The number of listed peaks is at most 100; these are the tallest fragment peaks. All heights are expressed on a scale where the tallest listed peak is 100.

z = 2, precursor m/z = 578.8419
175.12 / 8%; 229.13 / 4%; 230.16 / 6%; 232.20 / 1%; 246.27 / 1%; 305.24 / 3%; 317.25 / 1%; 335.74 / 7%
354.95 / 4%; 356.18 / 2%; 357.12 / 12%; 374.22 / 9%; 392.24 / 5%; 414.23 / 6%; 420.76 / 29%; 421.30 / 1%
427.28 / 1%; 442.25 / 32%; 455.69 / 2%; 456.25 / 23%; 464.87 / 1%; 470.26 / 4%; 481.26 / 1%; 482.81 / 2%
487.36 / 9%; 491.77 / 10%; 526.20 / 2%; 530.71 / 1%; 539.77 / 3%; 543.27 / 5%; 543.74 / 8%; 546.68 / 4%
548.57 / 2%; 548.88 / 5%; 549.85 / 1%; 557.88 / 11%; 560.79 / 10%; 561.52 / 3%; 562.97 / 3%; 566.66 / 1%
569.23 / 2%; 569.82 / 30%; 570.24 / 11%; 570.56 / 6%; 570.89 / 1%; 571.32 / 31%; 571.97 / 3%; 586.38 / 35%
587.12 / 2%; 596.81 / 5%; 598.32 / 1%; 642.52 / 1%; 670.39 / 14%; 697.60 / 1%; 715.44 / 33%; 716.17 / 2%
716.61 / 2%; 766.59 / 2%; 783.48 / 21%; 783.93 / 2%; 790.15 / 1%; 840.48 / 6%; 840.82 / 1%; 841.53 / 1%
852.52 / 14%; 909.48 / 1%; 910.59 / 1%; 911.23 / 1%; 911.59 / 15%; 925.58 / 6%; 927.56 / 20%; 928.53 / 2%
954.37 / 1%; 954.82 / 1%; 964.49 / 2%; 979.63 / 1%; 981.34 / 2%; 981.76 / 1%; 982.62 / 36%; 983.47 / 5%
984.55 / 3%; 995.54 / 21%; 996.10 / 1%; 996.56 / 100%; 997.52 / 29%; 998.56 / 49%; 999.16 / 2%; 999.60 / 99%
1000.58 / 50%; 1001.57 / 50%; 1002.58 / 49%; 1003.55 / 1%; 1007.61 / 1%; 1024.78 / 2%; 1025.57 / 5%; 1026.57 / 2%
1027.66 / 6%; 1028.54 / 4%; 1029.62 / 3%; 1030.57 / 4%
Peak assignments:
175.12,y1 +R
374.22,y4 +GAA
487.36,y5 +L
586.38,y6 +V
715.44,y7 +E
442.25,b1 +[TMTpro]-H
571.32,b2 +E
670.39,b3 +V
783.48,b4 +L
840.48,b5 +G
420.76,b5^2
911.59,b6 +A
456.25,b6^2
982.62,b7 +A
491.77,b7^2
229.13,y2-NH3
357.12,y4-NH3
470.26,y5-NH3
414.23,a1
543.27,a2
569.82,prec-H2O^2
983.47,b7 13C
Plausible peptides:
#1 [TMTpro]-HEVLGAAR - 0.99
Modified residues: a TMTpro tag on the N-terminus | Elemental formula: C44[13C]7H86N14[15N]2O14 | Share of listed intensity explained: 36% | Cleavages seen: 7 of 7 | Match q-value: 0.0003 | Stretches of unproven order: none

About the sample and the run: The sample analysed here came from Streptomyces formicae. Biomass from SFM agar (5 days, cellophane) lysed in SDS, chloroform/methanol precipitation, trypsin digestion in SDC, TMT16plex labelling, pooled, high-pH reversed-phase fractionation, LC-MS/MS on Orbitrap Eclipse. Experimental condition: material: whole-cell biomass; medium: SFM agar; time: 5 days growth. Proteins were proteolysed with trypsin. Instrument: Orbitrap Eclipse, CID. The fragment scans are low resolution (about ±0.5 m/z).